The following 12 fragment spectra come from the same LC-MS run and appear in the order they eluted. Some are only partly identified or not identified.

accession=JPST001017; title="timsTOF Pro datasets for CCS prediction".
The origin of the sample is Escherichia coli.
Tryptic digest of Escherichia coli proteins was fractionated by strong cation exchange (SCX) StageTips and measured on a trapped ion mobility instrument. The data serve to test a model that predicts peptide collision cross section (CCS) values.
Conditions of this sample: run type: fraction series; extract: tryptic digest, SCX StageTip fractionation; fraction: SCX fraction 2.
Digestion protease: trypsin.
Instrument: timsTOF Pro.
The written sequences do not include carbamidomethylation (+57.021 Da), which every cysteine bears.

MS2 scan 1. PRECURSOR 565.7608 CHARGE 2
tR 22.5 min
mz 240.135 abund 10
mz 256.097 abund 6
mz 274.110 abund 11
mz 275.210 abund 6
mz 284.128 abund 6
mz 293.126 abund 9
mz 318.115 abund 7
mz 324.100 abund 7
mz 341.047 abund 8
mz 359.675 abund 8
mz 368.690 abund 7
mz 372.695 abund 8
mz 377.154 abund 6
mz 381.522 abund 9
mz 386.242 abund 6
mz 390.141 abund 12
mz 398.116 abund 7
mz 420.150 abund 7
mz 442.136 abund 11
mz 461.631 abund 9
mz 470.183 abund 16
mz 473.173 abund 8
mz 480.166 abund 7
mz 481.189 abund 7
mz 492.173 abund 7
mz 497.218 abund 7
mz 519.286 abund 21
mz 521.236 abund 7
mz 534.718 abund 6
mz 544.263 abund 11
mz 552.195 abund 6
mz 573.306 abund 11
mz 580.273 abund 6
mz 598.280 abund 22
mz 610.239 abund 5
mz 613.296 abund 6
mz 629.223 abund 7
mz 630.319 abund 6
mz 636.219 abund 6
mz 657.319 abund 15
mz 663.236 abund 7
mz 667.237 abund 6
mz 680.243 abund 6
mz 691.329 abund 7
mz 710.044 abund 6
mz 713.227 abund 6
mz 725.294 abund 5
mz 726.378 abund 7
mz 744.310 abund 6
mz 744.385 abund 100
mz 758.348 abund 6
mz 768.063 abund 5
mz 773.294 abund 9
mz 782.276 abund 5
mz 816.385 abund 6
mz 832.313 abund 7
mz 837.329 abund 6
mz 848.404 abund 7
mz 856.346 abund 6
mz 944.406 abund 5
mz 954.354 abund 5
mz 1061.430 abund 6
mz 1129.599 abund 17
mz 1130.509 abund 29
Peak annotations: 256.10 is b(3)+, 275.21 is y(2)+, 372.70 is y(6)++, 386.24 is y(3)-NH3+, 473.17 is int. MPED, 598.28 is int. PEDQK, 630.32 is y(5)-NH3+, 726.38 is y(6)-H2O+, 744.39 is y(6)+, 1130.51 is p+
Leading candidate: [Gln->pyro-Glu]-QGSMPEDQKK
Estimated confidence: 0.90
Monoisotopic mass: 1129.5074 Da
Explained intensity: 32%
Observed mass: 1129.507 Da

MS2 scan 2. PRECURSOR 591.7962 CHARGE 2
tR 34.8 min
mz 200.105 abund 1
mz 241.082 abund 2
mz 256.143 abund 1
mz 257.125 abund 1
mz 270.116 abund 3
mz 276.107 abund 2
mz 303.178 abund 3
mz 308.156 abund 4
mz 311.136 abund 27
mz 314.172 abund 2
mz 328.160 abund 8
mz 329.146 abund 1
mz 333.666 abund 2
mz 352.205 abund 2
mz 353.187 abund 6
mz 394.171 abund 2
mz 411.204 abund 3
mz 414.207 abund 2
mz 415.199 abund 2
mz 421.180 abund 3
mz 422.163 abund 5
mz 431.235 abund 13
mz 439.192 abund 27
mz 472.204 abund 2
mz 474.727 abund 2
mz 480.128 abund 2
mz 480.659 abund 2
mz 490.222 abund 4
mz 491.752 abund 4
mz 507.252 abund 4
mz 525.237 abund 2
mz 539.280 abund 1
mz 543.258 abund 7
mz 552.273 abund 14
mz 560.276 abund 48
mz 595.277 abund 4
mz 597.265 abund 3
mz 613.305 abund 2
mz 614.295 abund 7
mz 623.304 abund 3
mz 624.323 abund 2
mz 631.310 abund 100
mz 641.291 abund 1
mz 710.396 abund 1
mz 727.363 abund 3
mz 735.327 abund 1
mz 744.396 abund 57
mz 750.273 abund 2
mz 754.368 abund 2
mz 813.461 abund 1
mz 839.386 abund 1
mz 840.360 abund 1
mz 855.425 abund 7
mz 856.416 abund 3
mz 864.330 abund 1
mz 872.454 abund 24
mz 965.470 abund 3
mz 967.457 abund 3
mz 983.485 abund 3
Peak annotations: 257.13 is int. QQ, 303.18 is y(2)+, 311.14 is b(3)+, 314.17 is int. LAE, 328.16 is int. AQQ, 329.15 is int. AEQ, 414.21 is y(3)-NH3+, 421.18 is b(4)-H2O+, 422.16 is b(4)-NH3+, 431.24 is y(3)+, 439.19 is b(4)+, 491.75 is y(8)-H2O++, 543.26 is y(4)-NH3+, 552.27 is b(5)+, 560.28 is y(4)+, 613.31 is y(5)-H2O+, 614.30 is y(5)-NH3+, 623.30 is b(6)+, 631.31 is y(5)+, 727.36 is y(6)-NH3+, 735.33 is b(7)-NH3+, 744.40 is y(6)+, 855.43 is y(7)-NH3+, 872.45 is y(7)+, 983.49 is y(8)-NH3+
Leading candidate: [Gln->pyro-Glu]-QAQQLAEQQR
Estimated confidence: 0.99
Monoisotopic mass: 1181.5789 Da
Explained intensity: 83%
Observed mass: 1181.578 Da

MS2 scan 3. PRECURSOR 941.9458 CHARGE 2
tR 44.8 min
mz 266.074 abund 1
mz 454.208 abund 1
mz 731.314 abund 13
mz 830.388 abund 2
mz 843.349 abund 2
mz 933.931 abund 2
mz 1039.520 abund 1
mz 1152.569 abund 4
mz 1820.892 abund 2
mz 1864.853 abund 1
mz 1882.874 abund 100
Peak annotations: 731.31 is y(6)+, 830.39 is y(7)+, 1152.57 is b(11)+, 1882.87 is p+
Leading candidate: [Gln->pyro-Glu]-QM[Oxidation]QVGGKDPLVPEENDK
Estimated confidence: 0.60
Other candidates: other, 0.40
Observed mass: 1881.877 Da

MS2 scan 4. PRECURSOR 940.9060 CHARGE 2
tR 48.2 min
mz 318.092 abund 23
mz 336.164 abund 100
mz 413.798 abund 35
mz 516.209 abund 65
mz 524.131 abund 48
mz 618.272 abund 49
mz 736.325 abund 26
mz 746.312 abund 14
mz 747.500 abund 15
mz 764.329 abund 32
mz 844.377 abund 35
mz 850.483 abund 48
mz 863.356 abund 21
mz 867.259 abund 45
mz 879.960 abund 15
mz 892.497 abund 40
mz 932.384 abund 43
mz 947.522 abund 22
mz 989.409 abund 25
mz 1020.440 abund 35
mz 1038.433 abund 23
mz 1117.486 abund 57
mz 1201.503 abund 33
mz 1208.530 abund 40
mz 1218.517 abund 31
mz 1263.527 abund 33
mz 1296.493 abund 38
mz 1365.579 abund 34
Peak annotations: 516.21 is b(5)+, 618.27 is y(5)+, 736.33 is a(7)+, 746.31 is b(7)-H2O+, 764.33 is b(7)+, 932.38 is p-NH3++, 989.41 is y(8)+, 1020.44 is b(9)+, 1117.49 is y(9)+, 1201.50 is y(10)-NH3+, 1218.52 is y(10)+, 1263.53 is b(11)+, 1365.58 is y(11)+
Leading candidate: [Gln->pyro-Glu]-QGM[Oxidation]ISFTQQNEQEADR
Estimated confidence: 0.90
Monoisotopic mass: 1879.8007 Da
Explained intensity: 46%
Observed mass: 1879.797 Da

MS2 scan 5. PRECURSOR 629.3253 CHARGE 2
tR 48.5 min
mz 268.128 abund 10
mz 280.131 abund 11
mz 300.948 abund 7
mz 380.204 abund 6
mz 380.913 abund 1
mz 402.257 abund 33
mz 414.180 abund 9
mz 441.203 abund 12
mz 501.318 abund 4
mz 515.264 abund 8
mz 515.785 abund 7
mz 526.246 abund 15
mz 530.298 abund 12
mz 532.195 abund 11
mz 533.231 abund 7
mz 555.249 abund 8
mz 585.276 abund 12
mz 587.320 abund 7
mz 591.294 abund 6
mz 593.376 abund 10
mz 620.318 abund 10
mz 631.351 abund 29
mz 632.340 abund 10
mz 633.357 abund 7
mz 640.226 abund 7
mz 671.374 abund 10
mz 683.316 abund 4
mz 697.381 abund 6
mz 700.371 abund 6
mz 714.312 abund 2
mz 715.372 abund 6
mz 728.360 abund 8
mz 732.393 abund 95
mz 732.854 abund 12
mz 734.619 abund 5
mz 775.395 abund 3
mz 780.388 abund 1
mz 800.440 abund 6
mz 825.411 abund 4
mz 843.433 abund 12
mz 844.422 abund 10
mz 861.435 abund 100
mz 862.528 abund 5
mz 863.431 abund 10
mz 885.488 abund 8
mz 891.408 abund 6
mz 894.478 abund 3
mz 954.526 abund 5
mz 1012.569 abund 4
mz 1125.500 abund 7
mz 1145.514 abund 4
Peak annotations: 280.13 is b(3)-H2O+, 515.26 is y(10)-H2O++, 526.25 is b(5)+, 530.30 is y(5)+, 620.32 is p-H2O++, 631.35 is y(6)+, 715.37 is y(7)-NH3+, 732.39 is y(7)+, 843.43 is y(8)-H2O+, 861.44 is y(8)+
Leading candidate: [Gln->pyro-Glu]-QVSVETTQGLGR
Estimated confidence: 0.90
Monoisotopic mass: 1256.6361 Da
Explained intensity: 50%
Observed mass: 1256.636 Da

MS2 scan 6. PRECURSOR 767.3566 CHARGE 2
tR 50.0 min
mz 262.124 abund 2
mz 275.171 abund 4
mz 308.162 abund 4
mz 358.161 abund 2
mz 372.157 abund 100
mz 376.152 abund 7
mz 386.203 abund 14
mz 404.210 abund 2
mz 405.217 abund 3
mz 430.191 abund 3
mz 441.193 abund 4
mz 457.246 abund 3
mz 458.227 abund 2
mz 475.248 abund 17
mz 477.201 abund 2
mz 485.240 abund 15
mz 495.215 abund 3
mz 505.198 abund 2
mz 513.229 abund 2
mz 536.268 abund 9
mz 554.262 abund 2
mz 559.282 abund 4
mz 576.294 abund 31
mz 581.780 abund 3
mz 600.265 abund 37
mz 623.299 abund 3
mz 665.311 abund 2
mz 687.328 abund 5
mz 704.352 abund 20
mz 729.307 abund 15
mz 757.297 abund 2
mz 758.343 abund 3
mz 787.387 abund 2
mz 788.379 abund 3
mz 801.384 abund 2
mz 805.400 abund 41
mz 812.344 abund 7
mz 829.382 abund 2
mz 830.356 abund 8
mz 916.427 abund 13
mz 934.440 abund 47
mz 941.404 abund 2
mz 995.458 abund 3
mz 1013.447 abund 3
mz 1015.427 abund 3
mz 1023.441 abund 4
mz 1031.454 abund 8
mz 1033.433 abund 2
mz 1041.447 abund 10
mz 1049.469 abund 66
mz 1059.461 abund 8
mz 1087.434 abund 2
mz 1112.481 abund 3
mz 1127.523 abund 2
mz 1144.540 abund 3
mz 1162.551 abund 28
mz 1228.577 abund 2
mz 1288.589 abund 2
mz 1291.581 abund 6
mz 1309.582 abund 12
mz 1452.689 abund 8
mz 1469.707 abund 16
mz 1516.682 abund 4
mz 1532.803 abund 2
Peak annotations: 275.17 is y(2)+, 358.16 is int. LDE, 372.16 is b(3)+, 376.15 is int. M[Oxidation]LD, 386.20 is y(3)-H2O+, 404.21 is y(3)+, 430.19 is int. QTAE, 457.25 is a(4)+, 475.25 is y(4)+, 485.24 is b(4)+, 536.27 is b(5)-CH4SO+, 576.29 is y(5)+, 581.78 is y(10)++, 600.27 is b(5)+, 665.31 is b(6)-CH4SO+, 687.33 is y(6)-NH3+, 704.35 is y(6)+, 729.31 is b(6)+, 758.34 is p-H2O++, 787.39 is y(7)-H2O+, 788.38 is y(7)-NH3+, 805.40 is y(7)+, 812.34 is b(7)-H2O+, 830.36 is b(7)+, 916.43 is y(8)-H2O+, 934.44 is y(8)+, 995.46 is b(9)-CH4SO+, 1031.45 is y(9)-H2O+, 1041.45 is b(9)-H2O+, 1049.47 is y(9)+, 1059.46 is b(9)+, 1112.48 is b(10)-H2O+, 1144.54 is y(10)-H2O+, 1162.55 is y(10)+, 1291.58 is y(11)-H2O+, 1309.58 is y(11)+
Leading candidate: [Gln->pyro-Glu]-QLM[Oxidation]LDETQTAEQK
Estimated confidence: 0.99
Monoisotopic mass: 1532.7028 Da
Explained intensity: 86%
Observed mass: 1532.699 Da

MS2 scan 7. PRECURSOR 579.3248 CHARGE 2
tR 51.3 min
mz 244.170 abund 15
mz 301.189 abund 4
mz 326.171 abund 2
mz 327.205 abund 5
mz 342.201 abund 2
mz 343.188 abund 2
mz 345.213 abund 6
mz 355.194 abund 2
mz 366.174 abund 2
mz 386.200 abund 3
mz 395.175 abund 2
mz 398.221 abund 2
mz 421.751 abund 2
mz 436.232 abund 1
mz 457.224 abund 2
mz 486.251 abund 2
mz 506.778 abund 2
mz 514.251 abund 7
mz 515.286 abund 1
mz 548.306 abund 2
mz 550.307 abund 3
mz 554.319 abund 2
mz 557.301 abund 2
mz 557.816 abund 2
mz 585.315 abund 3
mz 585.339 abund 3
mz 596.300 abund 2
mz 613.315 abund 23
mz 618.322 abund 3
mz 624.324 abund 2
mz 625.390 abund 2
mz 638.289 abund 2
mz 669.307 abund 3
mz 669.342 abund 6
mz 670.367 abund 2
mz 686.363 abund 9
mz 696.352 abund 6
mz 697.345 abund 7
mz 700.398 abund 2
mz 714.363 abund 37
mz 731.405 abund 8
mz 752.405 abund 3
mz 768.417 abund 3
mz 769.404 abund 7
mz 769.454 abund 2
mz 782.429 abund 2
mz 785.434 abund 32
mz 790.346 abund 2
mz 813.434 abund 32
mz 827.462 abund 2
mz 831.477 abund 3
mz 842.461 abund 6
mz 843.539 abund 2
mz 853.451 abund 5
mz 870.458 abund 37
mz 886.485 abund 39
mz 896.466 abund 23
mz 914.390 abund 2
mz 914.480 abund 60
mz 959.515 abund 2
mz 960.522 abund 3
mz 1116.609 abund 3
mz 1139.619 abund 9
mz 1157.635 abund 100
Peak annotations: 244.17 is y(2)+, 327.21 is y(3)-H2O+, 343.19 is b(2)+, 345.21 is y(3)+, 398.22 is b(7)-H2O++, 457.22 is b(3)+, 514.25 is b(4)+, 596.30 is b(5)-NH3+, 613.32 is b(5)+, 696.35 is b(6)-H2O+, 697.35 is b(6)-NH3+, 714.36 is b(6)+, 785.43 is a(7)+, 813.43 is b(7)+, 886.49 is a(8)+, 896.47 is b(8)-H2O+, 914.48 is b(8)+, 1157.64 is p+
Leading candidate: RWNGVTVTPK
Estimated confidence: 0.99
Monoisotopic mass: 1156.6353 Da
Explained intensity: 70%
Observed mass: 1156.635 Da

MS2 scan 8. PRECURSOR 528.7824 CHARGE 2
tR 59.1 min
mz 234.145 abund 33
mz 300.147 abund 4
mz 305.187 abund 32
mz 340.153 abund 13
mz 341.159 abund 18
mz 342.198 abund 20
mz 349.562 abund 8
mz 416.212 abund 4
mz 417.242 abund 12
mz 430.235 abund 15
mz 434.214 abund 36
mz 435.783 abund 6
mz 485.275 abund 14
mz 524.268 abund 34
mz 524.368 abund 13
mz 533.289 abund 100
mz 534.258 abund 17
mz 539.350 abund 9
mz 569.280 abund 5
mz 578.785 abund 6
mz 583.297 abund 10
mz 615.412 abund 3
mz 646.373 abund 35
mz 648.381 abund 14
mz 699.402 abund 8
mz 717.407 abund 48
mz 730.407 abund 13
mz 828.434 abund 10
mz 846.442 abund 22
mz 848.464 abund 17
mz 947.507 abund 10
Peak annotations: 234.15 is y(2)+, 305.19 is y(3)+, 340.15 is b(3)+, 342.20 is int. LVE, 416.21 is y(4)-H2O+, 434.21 is y(4)+, 524.27 is b(5)+, 533.29 is y(5)+, 646.37 is y(6)+, 699.40 is y(7)-H2O+, 717.41 is y(7)+, 828.43 is y(8)-H2O+, 846.44 is y(8)+
Leading candidate: [Gln->pyro-Glu]-QVEALVEASK
Estimated confidence: 0.99
Monoisotopic mass: 1055.5499 Da
Explained intensity: 67%
Observed mass: 1055.550 Da

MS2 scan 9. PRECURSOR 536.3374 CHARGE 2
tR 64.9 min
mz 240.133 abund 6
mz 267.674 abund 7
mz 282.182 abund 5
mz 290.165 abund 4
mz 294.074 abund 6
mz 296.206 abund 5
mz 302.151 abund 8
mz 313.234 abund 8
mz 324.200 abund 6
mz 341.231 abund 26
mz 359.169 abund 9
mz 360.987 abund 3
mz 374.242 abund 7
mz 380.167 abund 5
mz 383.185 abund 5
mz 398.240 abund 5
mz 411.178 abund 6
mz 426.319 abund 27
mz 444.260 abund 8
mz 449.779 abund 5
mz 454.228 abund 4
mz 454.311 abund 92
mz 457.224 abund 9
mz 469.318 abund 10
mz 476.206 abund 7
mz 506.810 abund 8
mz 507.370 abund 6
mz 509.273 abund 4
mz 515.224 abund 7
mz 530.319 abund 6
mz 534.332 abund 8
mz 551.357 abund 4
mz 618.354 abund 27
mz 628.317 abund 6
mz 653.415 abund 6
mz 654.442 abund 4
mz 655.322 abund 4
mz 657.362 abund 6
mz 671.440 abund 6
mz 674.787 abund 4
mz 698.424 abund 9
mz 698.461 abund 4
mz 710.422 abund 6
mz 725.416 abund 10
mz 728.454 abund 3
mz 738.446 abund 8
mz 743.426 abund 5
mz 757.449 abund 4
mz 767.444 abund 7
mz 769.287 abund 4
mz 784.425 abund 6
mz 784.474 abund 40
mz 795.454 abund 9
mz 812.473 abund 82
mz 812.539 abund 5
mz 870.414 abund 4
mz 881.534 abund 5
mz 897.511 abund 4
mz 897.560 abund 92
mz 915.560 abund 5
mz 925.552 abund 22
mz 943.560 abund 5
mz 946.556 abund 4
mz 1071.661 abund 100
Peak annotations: 267.67 is b(5)-NH3++, 313.23 is a(3)+, 324.20 is b(3)-NH3+, 341.23 is b(3)+, 359.17 is int. PFGG, 374.24 is y(4)+, 426.32 is a(4)+, 449.78 is y(9)-NH3++, 454.31 is b(4)+, 534.33 is b(5)-NH3+, 551.36 is b(5)+, 618.35 is y(6)+, 698.42 is b(6)+, 784.47 is a(8)+, 795.45 is b(8)-NH3+, 812.47 is b(8)+, 897.56 is a(9)+, 915.56 is y(9)+, 925.55 is b(9)+, 1071.66 is p+
Leading candidate: RALIPFGGIK
Estimated confidence: 0.99
Monoisotopic mass: 1070.6600 Da
Explained intensity: 70%
Observed mass: 1070.660 Da

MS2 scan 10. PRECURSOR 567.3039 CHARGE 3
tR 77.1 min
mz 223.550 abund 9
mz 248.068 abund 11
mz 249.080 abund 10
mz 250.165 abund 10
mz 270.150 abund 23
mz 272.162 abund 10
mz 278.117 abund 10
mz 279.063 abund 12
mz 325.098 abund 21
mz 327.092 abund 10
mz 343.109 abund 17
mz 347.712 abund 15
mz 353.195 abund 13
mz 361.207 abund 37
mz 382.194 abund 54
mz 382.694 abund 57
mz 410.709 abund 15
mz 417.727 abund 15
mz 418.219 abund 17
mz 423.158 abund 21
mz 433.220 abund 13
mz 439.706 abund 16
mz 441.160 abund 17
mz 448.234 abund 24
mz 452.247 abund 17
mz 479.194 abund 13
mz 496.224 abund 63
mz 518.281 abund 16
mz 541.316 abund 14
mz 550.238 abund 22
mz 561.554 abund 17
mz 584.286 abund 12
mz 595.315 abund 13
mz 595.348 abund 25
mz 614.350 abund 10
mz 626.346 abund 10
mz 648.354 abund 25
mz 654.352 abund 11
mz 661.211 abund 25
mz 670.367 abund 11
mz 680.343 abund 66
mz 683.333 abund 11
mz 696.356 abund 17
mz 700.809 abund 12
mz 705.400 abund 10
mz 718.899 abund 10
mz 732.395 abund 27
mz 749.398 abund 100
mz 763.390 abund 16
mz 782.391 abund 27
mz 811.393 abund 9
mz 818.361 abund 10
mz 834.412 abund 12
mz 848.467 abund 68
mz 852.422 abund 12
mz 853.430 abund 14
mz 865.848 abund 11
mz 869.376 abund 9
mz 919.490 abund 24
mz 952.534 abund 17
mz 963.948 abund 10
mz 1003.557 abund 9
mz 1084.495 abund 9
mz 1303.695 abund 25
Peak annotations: 272.16 is y(5)-H2O++, 361.21 is y(3)+, 382.19 is b(7)-H2O++, 448.23 is y(4)+, 479.19 is b(4)-NH3+, 496.22 is b(4)+, 550.24 is b(5)-NH3+, 648.35 is y(6)+, 680.34 is b(6)+, 749.40 is y(7)+, 763.39 is b(7)-H2O+, 834.41 is b(8)-H2O+, 848.47 is y(8)+, 852.42 is b(8)+, 919.49 is y(9)+
Leading candidate: RSHDALTAVTSLSVDK
Estimated confidence: 0.90
Monoisotopic mass: 1698.8901 Da
Explained intensity: 42%
Observed mass: 1698.890 Da

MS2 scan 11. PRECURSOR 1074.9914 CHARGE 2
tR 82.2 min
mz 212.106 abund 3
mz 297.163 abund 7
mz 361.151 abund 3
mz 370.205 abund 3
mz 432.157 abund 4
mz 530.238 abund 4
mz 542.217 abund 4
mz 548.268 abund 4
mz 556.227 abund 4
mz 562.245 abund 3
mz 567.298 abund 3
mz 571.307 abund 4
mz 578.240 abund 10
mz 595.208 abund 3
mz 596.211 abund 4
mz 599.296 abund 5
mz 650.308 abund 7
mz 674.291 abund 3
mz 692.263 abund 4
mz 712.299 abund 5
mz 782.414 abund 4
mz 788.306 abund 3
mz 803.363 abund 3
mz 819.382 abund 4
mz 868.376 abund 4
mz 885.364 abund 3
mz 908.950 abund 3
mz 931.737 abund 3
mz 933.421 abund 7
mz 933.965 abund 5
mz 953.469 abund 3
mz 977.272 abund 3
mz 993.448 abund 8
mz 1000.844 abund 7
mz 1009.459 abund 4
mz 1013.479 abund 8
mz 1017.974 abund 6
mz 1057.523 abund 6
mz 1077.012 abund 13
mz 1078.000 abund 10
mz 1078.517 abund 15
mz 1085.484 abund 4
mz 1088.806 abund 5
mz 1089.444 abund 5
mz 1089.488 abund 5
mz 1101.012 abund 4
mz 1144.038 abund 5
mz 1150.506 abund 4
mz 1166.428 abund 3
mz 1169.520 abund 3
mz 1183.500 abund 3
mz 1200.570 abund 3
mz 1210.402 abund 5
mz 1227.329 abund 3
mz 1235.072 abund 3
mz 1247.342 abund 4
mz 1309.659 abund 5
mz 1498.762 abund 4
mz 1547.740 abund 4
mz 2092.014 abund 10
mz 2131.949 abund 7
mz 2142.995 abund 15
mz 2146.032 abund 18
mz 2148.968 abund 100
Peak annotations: 432.16 is b(4)-H2O+, 571.31 is y(10)-H2O++, 578.24 is y(5)+, 595.21 is b(5)-H2O+, 596.21 is b(5)-NH3+, 674.29 is y(6)-NH3+, 712.30 is b(6)+, 819.38 is y(7)+, 933.42 is y(8)+, 1009.46 is y(17)-NH3++, 1017.97 is y(17)++, 2148.97 is p+
Leading candidate: NM[Oxidation]STYVDYIINQIDSDNK
Estimated confidence: 0.90
Monoisotopic mass: 2147.9681 Da
Explained intensity: 36%
Observed mass: 2147.968 Da

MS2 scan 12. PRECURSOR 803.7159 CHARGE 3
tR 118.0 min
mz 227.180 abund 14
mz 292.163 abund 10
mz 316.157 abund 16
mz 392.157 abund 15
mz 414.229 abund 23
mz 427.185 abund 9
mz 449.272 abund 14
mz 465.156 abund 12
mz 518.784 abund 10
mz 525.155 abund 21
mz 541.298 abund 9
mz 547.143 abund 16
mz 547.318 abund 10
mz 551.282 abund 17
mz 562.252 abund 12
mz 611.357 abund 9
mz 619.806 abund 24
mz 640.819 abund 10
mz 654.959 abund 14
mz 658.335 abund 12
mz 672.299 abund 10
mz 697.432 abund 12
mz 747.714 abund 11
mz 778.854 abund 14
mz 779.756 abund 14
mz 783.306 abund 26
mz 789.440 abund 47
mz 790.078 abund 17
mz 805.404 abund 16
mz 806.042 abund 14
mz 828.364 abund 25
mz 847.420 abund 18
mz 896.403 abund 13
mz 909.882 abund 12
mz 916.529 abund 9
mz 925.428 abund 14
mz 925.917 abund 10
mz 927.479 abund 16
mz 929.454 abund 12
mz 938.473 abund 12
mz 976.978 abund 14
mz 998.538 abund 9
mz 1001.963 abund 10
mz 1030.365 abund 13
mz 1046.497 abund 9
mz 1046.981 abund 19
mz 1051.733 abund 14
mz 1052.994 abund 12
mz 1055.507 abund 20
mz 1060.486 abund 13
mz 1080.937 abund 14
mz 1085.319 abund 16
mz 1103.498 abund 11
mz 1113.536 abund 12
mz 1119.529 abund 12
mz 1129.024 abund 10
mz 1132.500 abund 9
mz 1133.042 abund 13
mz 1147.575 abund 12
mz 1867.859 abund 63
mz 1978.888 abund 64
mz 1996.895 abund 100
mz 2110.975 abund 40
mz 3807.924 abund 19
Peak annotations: 392.16 is y(7)++, 783.31 is y(7)+, 805.40 is b(15)-NH3++, 896.40 is y(8)+, 925.43 is y(17)-H2O++, 925.92 is y(17)-NH3++, 938.47 is b(9)-NH3+, 1046.50 is y(19)-H2O++, 1046.98 is y(19)-NH3++, 1055.51 is y(19)++, 1147.58 is y(21)++, 1867.86 is y(17)+, 1978.89 is y(18)-H2O+, 1996.90 is y(18)+
Leading candidate: DALLENVTVREDGTIDFDDGSK
Estimated confidence: 0.90
Monoisotopic mass: 2408.1343 Da
Explained intensity: 35%
Observed mass: 2408.126 Da